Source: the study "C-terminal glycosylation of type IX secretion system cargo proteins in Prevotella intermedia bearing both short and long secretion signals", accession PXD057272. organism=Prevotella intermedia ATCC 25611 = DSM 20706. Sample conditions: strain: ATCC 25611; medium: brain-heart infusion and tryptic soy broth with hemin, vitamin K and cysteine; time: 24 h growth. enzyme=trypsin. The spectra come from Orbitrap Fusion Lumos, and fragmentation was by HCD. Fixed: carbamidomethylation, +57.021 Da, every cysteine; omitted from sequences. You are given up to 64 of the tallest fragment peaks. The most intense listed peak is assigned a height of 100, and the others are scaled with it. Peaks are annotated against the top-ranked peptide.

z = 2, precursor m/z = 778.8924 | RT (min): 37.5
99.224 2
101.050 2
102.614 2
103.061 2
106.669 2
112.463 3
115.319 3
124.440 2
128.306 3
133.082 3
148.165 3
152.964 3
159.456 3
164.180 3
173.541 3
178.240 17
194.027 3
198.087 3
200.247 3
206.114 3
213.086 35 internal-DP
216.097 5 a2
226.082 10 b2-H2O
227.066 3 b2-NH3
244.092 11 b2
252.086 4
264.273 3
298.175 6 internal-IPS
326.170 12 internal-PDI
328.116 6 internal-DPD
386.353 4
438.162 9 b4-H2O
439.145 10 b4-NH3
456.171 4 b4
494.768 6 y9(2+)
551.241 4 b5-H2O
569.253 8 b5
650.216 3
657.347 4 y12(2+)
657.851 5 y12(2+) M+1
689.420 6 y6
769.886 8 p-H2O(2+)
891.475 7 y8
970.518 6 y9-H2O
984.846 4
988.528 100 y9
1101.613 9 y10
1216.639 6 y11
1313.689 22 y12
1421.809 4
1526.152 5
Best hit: QDPDIPSDVQTTLK, very likely, 90%
Mods: none | Calculated mass: 1555.7730 Da | Mass error: -1.7 ppm | Share of listed intensity explained: 76% | Cleavages seen: 6 of 13 | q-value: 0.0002 | Order taken from the database: Q1-D2, S7-D8, V9-K14